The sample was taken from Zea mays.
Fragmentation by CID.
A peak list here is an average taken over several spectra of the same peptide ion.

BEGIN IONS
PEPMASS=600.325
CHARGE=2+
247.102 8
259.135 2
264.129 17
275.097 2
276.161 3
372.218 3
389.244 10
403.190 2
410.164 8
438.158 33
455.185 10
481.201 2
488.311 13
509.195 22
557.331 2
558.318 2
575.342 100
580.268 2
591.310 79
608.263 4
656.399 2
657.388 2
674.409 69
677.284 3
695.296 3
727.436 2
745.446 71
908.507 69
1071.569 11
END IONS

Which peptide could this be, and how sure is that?
QYYAVSVLTR
ID confidence: almost certain
Alternative assignments: -

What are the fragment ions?
y2-NH3 = 259.135, a2 = 264.129, b2-NH3 = 275.097, y2 = 276.161, y3-NH3 = 372.218, y3 = 389.244, b3-NH3 = 438.158, b3 = 455.185, y4 = 488.311, b4-NH3 = 509.195, y5-H2O = 557.331, y5-NH3 = 558.318, y5 = 575.342, p-H2O^2 = 591.310, b5-NH3 = 608.263, y6-H2O = 656.399, y6-NH3 = 657.388, y6 = 674.409, b6-NH3 = 695.296, y7-H2O = 727.436, y7 = 745.446, y8 = 908.507, y9 = 1071.569

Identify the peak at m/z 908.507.
m/z 908.507: y8, the last 8 residues (YAVSVLTR), charge 1+.

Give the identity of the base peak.
You are looking at y5 at m/z 575.342, which corresponds to the last 5 residues (SVLTR), charge 1+.

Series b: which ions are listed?
b3.